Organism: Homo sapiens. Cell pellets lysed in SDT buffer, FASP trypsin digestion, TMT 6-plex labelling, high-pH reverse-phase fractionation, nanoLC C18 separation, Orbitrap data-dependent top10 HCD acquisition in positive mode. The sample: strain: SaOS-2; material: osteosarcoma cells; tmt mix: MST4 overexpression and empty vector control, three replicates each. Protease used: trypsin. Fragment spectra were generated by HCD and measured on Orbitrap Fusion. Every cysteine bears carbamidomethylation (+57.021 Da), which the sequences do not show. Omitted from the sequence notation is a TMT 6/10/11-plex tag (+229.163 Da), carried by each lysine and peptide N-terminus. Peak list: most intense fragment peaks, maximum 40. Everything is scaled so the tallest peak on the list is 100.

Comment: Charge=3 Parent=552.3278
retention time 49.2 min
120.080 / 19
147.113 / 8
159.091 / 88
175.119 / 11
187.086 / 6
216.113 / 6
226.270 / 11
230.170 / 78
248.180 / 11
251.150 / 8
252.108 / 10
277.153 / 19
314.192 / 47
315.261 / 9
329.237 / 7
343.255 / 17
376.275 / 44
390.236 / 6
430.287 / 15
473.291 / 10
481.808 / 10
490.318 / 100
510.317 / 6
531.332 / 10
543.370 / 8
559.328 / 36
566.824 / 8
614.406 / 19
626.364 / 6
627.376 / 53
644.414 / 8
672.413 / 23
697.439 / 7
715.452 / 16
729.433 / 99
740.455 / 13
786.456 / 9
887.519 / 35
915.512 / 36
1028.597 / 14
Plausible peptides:
1) LSELGWLHNK [0.99]
Calculated monoisotopic mass: 1653.9608 Da | Error: +0.5 ppm | Bonds covered: 9 of 9 | Protein's organism: Homo sapiens | Precursor neutral mass: 1653.962 Da | Order not shown by the fragments: none
Fragment ions:
376.275 y1
490.318 y2
627.376 y3
314.192 y3(2+)
740.455 y4
343.255 b1
430.287 b2
559.328 b3
672.413 b4
729.433 b5
915.512 b6
1028.597 b7
473.291 y2-NH3
315.261 a1
531.332 a3
644.414 a4
887.519 a6
251.150 int LH
252.108 int HN
159.091 Imm-W
230.170 whole tag